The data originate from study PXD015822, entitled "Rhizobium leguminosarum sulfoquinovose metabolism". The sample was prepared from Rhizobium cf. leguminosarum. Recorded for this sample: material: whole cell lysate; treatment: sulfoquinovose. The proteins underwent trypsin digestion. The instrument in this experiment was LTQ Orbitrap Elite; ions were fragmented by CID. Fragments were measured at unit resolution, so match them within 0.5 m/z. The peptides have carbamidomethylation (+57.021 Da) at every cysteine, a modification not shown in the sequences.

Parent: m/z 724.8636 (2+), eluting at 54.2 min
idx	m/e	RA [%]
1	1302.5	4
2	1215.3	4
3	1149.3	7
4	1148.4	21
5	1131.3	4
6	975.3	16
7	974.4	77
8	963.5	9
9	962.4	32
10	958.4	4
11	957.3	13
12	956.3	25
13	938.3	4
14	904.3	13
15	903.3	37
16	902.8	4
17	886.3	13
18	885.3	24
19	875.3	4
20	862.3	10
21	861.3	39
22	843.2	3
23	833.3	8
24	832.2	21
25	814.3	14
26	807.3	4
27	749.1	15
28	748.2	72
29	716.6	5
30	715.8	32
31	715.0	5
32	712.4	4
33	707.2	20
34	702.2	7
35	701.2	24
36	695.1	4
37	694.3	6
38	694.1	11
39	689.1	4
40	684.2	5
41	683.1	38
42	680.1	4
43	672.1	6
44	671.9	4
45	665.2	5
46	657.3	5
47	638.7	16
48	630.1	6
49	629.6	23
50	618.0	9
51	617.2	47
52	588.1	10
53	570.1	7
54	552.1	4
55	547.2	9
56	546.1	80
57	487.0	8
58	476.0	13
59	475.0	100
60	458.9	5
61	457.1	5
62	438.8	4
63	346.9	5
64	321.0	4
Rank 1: ATQWTIMAAPGSSK (near certain, 99%)
Mods: none | Precursor mass error: -0.2 ppm | Intensity explained: 86% | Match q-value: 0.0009
Fragment annotation:
* 321.0 = y3
* 457.1 = y5-H2O
* 475.0 = y5
* 476.0 = y5 13C
* 487.0 = b4
* 546.1 = y6
* 547.2 = y6 13C
* 570.1 = b5-H2O
* 588.1 = b5
* 617.2 = y7
* 618.0 = y7 13C
* 629.6 = y12-H2O²⁺
* 638.7 = y12²⁺
* 683.1 = b6-H2O
* 689.1 = y13²⁺
* 701.2 = b6
* 702.2 = b6 13C
* 715.8 = p-H2O²⁺
* 748.2 = y8
* 749.1 = y8 13C
* 814.3 = b7-H2O
* 832.2 = b7
* 833.3 = b7 13C
* 843.2 = y9-H2O
* 861.3 = y9
* 862.3 = y9 13C
* 875.3 = a8
* 885.3 = b8-H2O
* 903.3 = b8
* 904.3 = b8 13C
* 956.3 = b9-H2O
* 962.4 = y10
* 963.5 = y10 13C
* 974.4 = b9
* 975.3 = b9 13C
* 1131.3 = y11-NH3
* 1148.4 = y11
* 1149.3 = y11 13C
* 1215.3 = b12
* 1302.5 = b13